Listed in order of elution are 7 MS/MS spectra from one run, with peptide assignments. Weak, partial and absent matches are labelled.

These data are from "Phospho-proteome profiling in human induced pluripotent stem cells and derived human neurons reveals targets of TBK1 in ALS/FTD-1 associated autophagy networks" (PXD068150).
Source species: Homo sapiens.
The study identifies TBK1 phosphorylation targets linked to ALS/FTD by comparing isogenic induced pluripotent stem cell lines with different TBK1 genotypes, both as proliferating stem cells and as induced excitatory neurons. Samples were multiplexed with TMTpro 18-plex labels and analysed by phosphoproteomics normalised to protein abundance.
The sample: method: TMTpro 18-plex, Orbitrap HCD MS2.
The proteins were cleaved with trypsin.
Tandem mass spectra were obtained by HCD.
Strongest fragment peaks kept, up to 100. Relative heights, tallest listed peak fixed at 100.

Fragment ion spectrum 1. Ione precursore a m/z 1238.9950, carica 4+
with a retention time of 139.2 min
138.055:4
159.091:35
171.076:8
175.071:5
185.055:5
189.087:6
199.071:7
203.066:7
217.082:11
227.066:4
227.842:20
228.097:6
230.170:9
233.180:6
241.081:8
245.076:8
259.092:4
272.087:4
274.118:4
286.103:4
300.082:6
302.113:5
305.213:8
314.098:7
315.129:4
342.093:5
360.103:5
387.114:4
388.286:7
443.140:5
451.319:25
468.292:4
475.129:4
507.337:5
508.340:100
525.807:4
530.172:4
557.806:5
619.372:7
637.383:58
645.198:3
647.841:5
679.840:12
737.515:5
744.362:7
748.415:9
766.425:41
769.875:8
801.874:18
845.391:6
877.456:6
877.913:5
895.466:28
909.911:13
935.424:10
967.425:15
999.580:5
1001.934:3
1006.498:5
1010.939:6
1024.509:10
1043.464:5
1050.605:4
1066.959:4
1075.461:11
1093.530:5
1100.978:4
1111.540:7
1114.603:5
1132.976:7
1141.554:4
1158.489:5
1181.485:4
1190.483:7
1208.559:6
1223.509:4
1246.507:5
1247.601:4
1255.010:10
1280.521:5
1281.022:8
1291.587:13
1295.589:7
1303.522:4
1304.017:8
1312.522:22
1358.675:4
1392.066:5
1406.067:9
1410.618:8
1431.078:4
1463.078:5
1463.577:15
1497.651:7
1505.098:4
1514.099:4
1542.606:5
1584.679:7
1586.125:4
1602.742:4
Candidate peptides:
1. (tmtpro)-K(tmtpro)M(ox)DDEDEDSEDSEDDEDWDTGSTSSDS(ph)DSEEEEGK(tmtpro): uncertain, 50%
2. (tmtpro)-K(tmtpro)M(ox)DDEDEDSEDSEDDEDWDTGSTSSDSDS(ph)EEEEGK(tmtpro): uncertain, 45%
Fragment ions, taking the likeliest candidate: 451.319 (y1); 508.340 (y2); 637.383 (y3); 766.425 (y4); 895.466 (y5); 1024.509 (y6); 1111.540 (y7); 737.515 (b1); 999.580 (b3); 1114.603 (b4); 557.806 (b4++); 1358.675 (b6); 679.840 (b6++); 744.362 (b7++); 1602.742 (b8); 801.874 (b8++); 845.391 (b9++); 909.911 (b10++); 967.425 (b11++); 1010.939 (b12++); 1075.461 (b13++); 1132.976 (b14++); 1190.483 (b15++); 1255.010 (b16++); 1312.522 (b17++); 1463.078 (b19++); 619.372 (y3-H2O); 748.415 (y4-H2O); 877.456 (y5-H2O); 1006.498 (y6-H2O); 1093.530 (y7-H2O); 1208.559 (y8-H2O); 1295.589 (y9-H3PO4); 1410.618 (y10-H3PO4); 1497.651 (y11-H3PO4); 1584.679 (y12-H3PO4); 1050.605 (b4-CH4SO); 1001.934 (b12-H2O++); 1181.485 (b15-H2O++); 1246.507 (b16-NH3++); 1303.522 (b17-H2O++); 1304.017 (b17-NH3++); 1505.098 (b20-NH3++); 171.076 (int ST-H2O); 175.071 (int SS); 185.055 (int DS-H2O); 189.087 (int ST); 199.071 (int SE-H2O); 203.066 (int DS); 217.082 (int SE); 227.066 (int DE-H2O); 241.081 (int EE-H2O); 245.076 (int DE); 259.092 (int EE); 274.118 (int DW-CO); 302.113 (int DW); 342.093 (int DDE-H2O); 360.103 (int DDE); 475.129 (int DDED); 159.091 (W immonium); 305.213 (cleaved tag); 1463.577 (b19++ isotope)

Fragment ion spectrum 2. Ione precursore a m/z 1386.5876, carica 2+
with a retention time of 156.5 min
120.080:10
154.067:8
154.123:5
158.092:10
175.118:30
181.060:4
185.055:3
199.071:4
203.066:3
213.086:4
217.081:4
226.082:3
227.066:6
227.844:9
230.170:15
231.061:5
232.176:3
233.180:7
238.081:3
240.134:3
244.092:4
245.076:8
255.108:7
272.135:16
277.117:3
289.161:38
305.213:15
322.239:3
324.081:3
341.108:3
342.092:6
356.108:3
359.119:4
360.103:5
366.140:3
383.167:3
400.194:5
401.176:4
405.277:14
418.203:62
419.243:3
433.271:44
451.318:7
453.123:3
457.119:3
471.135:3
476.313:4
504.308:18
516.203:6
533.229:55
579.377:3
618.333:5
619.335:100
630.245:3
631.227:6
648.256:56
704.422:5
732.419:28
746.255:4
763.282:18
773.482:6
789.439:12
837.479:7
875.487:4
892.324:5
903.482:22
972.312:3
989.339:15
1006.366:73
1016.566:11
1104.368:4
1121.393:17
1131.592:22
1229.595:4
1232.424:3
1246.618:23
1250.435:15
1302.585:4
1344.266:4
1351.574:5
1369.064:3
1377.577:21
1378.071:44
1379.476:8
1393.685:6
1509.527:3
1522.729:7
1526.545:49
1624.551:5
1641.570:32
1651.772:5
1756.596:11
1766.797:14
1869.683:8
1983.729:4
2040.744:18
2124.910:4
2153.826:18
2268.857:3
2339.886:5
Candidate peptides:
1. (tmtpro)-QADIGNLDDFEEDNEDDDENR: secure, 99%
Fragment ions: 175.118 (y1); 289.161 (y2); 418.203 (y3); 533.229 (y4); 648.256 (y5); 763.282 (y6); 892.324 (y7); 1006.366 (y8); 1121.393 (y9); 1250.435 (y10); 1379.476 (y11); 1526.545 (y12); 1641.570 (y13); 1756.596 (y14); 1869.683 (y15); 1983.729 (y16); 2040.744 (y17); 2153.826 (y18); 2268.857 (y19); 2339.886 (y20); 433.271 (b1); 504.308 (b2); 619.335 (b3); 732.419 (b4); 789.439 (b5); 903.482 (b6); 1016.566 (b7); 1131.592 (b8); 1246.618 (b9); 1393.685 (b10); 1522.729 (b11); 1651.772 (b12); 1766.797 (b13); 2124.910 (b16); 158.092 (y1-NH3); 272.135 (y2-NH3); 400.194 (y3-H2O); 401.176 (y3-NH3); 516.203 (y4-NH3); 630.245 (y5-H2O); 631.227 (y5-NH3); 746.255 (y6-NH3); 989.339 (y8-NH3); 1104.368 (y9-NH3); 1232.424 (y10-H2O); 1509.527 (y12-NH3); 1624.551 (y13-NH3); 1229.595 (b9-NH3); 405.277 (a1); 476.313 (a2); 704.422 (a4); 875.487 (a6); 1377.577 (precursor-H2O++); 1378.071 (precursor-NH3++); 203.066 (int DD-CO); 217.081 (int ED-CO); 226.082 (int NE-H2O); 227.066 (int ED-H2O); 231.061 (int DD); 244.092 (int NE); 245.076 (int ED); 277.117 (int FE); 341.108 (int EDN-H2O); 342.092 (int EDD-H2O); 359.119 (int EDN); 360.103 (int EDD); 120.080 (F immonium); 305.213 (cleaved tag)

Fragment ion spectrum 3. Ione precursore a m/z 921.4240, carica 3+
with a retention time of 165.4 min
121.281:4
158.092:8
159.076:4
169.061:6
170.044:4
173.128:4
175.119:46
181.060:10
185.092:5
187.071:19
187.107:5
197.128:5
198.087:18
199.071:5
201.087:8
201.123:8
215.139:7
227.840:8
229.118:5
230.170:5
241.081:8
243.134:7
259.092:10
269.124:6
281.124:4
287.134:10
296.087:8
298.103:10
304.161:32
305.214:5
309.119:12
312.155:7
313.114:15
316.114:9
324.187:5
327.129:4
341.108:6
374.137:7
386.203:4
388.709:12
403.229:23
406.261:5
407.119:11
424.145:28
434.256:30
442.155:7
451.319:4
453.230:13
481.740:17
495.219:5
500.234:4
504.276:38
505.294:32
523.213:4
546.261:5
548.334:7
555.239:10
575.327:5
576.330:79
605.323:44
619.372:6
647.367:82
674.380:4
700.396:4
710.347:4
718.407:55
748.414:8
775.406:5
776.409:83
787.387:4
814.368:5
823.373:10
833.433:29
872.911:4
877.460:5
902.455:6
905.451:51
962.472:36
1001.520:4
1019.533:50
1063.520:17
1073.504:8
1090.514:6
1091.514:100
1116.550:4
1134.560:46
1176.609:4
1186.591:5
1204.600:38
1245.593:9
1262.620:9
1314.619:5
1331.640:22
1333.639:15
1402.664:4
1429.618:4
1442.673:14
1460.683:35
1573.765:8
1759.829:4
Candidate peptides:
1. (tmtpro)-EAAAEEGELES(ph)QDVSDLTTVER: secure, 99%
Fragment ions: 175.119 (y1); 304.161 (y2); 403.229 (y3); 504.276 (y4); 605.323 (y5); 718.407 (y6); 833.433 (y7); 1019.533 (y9); 1134.560 (y10); 1262.620 (y11); 1429.618 (y12); 434.256 (b1); 505.294 (b2); 576.330 (b3); 647.367 (b4); 776.409 (b5); 905.451 (b6); 962.472 (b7); 1091.514 (b8); 1204.600 (b9); 1333.639 (b10); 158.092 (y1-NH3); 287.134 (y2-NH3); 386.203 (y3-NH3); 700.396 (y6-H2O); 902.455 (y8-H2O); 1001.520 (y9-H2O); 1116.550 (y10-H2O); 1245.593 (y11-NH3); 1331.640 (y12-H3PO4); 1460.683 (y13-H3PO4); 1573.765 (y14-H3PO4); 787.387 (y14-H3PO4++); 1759.829 (y16-H3PO4); 1073.504 (b8-H2O); 1186.591 (b9-H2O); 1402.664 (b11-H3PO4); 406.261 (a1); 548.334 (a3); 619.372 (a4); 748.414 (a5); 877.460 (a6); 1063.520 (a8); 1176.609 (a9); 159.076 (int EG-CO); 169.061 (int EG-H2O); 173.128 (int TV-CO); 187.071 (int EG); 187.107 (int VS); 197.128 (int LT-H2O); 201.087 (int AE); 201.123 (int TV); 215.139 (int LT); 229.118 (int DL); 241.081 (int EE-H2O); 243.134 (int EL); 259.092 (int EE); 298.103 (int EEG-H2O); 316.114 (int EEG); 305.214 (cleaved tag)

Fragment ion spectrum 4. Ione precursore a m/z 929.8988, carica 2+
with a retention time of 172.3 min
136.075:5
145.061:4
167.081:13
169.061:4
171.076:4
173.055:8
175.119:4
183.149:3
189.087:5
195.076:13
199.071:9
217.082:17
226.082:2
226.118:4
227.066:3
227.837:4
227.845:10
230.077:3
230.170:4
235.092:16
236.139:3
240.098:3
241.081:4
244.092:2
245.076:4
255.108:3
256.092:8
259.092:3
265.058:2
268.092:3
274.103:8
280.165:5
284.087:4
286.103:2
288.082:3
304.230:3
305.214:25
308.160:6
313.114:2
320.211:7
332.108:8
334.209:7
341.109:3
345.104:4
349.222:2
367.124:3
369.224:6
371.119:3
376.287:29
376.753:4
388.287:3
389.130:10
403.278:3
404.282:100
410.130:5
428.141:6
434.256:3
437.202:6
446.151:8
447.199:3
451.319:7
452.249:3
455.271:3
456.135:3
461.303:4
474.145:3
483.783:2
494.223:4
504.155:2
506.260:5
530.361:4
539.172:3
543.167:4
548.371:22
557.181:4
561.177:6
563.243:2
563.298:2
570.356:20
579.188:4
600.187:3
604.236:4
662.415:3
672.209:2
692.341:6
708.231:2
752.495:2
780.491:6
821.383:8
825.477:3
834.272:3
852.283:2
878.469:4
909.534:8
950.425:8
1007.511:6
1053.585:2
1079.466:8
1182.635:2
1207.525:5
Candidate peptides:
1. (tmtpro)-VPS(ph)PLEGSEGDGDTD: secure, 99%
Fragment ions: 235.092 (y2); 579.188 (y6); 708.231 (y7); 852.283 (y9); 404.282 (b1); 878.469 (b5); 1007.511 (b6); 217.082 (y2-H2O); 332.108 (y3-H2O); 389.130 (y4-H2O); 504.155 (y5-H2O); 561.177 (y6-H2O); 834.272 (y9-H2O); 570.356 (b3-H3PO4); 780.491 (b5-H3PO4); 909.534 (b6-H3PO4); 1053.585 (b8-H3PO4); 1182.635 (b9-H3PO4); 376.287 (a1); 230.077 (int GDG); 256.092 (int EGS-H2O); 274.103 (int EGS); 288.082 (int DGD); 345.104 (int GDGD); 604.236 (int PS(ph)PLE); 305.214 (cleaved tag)

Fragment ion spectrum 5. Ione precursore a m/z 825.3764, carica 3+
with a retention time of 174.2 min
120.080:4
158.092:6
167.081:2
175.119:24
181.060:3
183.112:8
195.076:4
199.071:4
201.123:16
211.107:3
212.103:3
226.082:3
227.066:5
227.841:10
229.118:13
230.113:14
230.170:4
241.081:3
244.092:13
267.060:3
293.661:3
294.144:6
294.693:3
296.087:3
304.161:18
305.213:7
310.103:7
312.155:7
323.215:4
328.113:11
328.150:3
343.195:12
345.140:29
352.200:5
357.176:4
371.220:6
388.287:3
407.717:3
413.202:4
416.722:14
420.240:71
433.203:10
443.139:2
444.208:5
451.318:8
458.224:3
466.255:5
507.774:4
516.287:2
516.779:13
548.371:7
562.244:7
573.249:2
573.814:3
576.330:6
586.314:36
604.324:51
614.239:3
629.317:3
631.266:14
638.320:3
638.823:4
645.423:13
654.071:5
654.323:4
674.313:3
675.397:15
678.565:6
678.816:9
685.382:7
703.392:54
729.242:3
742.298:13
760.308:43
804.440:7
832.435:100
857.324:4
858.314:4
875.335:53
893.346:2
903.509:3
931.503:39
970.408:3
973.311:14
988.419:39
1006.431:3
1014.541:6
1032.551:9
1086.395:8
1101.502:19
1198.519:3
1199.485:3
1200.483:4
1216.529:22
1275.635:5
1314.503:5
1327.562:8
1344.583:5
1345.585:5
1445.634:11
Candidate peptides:
1. (tmtpro)-DPSVEVTQDLIDES(ph)EEER: secure, 99%
Fragment ions: 175.119 (y1); 304.161 (y2); 433.203 (y3); 562.244 (y4); 729.242 (y5); 973.311 (y7); 1086.395 (y8); 1199.485 (y9); 1314.503 (y10); 420.240 (b1); 604.324 (b3); 703.392 (b4); 832.435 (b5); 931.503 (b6); 1032.551 (b7); 1275.635 (b9); 158.092 (y1-NH3); 631.266 (y5-H3PO4); 760.308 (y6-H3PO4); 875.335 (y7-H3PO4); 988.419 (y8-H3PO4); 1101.502 (y9-H3PO4); 1216.529 (y10-H3PO4); 1344.583 (y11-H3PO4); 1445.634 (y12-H3PO4); 970.408 (y16-H2O++); 586.314 (b3-H2O); 685.382 (b4-H2O); 1014.541 (b7-H2O); 576.330 (a3); 675.397 (a4); 804.440 (a5); 903.509 (a6); 183.112 (int VT-H2O); 201.123 (int VT); 211.107 (int VE-H2O); 212.103 (int TQ-H2O); 229.118 (int VE); 230.113 (int TQ); 244.092 (int QD); 345.140 (int TQD); 357.176 (int QDL); 413.202 (int PSVE); 444.208 (int VTQD); 458.224 (int EVTQ); 305.213 (cleaved tag); 1200.483 (y9 isotope); 1345.585 (y11-H3PO4 isotope)

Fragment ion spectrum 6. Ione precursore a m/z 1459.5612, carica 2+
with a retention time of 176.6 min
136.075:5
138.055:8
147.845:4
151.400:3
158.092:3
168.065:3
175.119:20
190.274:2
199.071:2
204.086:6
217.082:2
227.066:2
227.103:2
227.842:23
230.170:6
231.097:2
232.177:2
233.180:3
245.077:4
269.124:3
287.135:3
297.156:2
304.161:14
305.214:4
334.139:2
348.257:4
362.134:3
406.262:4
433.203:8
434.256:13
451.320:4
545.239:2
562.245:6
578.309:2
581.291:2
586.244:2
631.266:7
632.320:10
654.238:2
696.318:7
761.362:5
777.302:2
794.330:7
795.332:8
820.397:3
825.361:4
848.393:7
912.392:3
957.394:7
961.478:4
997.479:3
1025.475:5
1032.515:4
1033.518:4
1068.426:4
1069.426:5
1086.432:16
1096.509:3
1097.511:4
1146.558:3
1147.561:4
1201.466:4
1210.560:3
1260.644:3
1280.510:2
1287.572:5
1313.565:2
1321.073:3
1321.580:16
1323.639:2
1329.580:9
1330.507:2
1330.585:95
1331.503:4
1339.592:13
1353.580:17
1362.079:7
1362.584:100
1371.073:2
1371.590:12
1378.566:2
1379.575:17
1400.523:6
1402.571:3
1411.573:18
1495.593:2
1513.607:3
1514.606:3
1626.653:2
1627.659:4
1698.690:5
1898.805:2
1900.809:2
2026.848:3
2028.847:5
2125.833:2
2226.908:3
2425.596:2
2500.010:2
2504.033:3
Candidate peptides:
1. (tmtpro)-EM(ox)DESLANLS(ph)EDEYYS(ph)EEER: secure, 99%
Fragment ions: 175.119 (y1); 304.161 (y2); 433.203 (y3); 562.245 (y4); 434.256 (b1); 581.291 (b2); 696.318 (b3); 825.361 (b4); 912.392 (b5); 1025.475 (b6); 1096.509 (b7); 1210.560 (b8); 1323.639 (b9); 158.092 (y1-NH3); 287.135 (y2-NH3); 631.266 (y5-H3PO4); 794.330 (y6-H3PO4); 957.394 (y7-H3PO4); 1086.432 (y8-H3PO4); 1201.466 (y9-H3PO4); 1330.507 (y10-H3PO4); 632.320 (b3-CH4SO); 761.362 (b4-CH4SO); 848.393 (b5-CH4SO); 961.478 (b6-CH4SO); 1032.515 (b7-CH4SO); 1146.558 (b8-CH4SO); 406.262 (a1); 997.479 (a6); 136.075 (Y immonium); 305.214 (cleaved tag); 1033.518 (b7-CH4SO isotope); 1097.511 (b7 isotope); 1147.561 (b8-CH4SO isotope)

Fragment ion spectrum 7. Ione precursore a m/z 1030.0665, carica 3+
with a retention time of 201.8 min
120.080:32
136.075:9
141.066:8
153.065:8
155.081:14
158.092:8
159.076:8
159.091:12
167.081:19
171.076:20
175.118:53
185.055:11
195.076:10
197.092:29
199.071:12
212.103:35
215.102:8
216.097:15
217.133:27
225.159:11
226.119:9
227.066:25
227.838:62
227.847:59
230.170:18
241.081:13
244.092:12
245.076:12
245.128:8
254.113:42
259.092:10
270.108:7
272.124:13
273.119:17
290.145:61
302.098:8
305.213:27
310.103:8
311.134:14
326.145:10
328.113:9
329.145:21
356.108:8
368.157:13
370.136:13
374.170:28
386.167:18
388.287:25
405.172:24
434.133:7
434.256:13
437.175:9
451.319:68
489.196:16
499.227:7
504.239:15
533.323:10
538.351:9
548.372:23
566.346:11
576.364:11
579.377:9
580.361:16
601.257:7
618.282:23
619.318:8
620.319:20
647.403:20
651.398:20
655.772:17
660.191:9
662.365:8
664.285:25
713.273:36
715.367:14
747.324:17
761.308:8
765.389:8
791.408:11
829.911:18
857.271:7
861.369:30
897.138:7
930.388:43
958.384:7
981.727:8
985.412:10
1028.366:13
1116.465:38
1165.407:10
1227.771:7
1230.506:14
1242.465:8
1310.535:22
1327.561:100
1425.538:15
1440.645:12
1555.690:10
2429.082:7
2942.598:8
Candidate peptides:
1. (ac)-ATGGGPFEDGM(ox)NDQDLPNWS(ph)NENVDDR: secure, 99%
Fragment ions: 175.118 (y1); 290.145 (y2); 405.172 (y3); 504.239 (y4); 618.282 (y5); 747.324 (y6); 374.170 (y6++); 861.369 (y7); 1028.366 (y8); 1425.538 (y11); 713.273 (y11++); 215.102 (b2); 272.124 (b3); 329.145 (b4); 386.167 (b5); 158.092 (y1-NH3); 273.119 (y2-NH3); 601.257 (y5-NH3); 930.388 (y8-H3PO4); 1116.465 (y9-H3PO4); 1230.506 (y10-H3PO4); 1327.561 (y11-H3PO4); 664.285 (y11-H3PO4++); 1440.645 (y12-H3PO4); 761.308 (y12-NH3++); 197.092 (b2-H2O); 254.113 (b3-H2O); 311.134 (b4-H2O); 368.157 (b5-H2O); 141.066 (int TG-H2O); 155.081 (int GP); 159.076 (int TG); 212.103 (int PN); 216.097 (int TGG); 217.133 (int PF-CO); 227.066 (int ED-H2O); 244.092 (int DQ); 245.076 (int ED); 245.128 (int PF); 302.098 (int EDG); 434.133 (int DGM(ox)N); 489.196 (int PFED); 120.080 (F immonium); 159.091 (W immonium)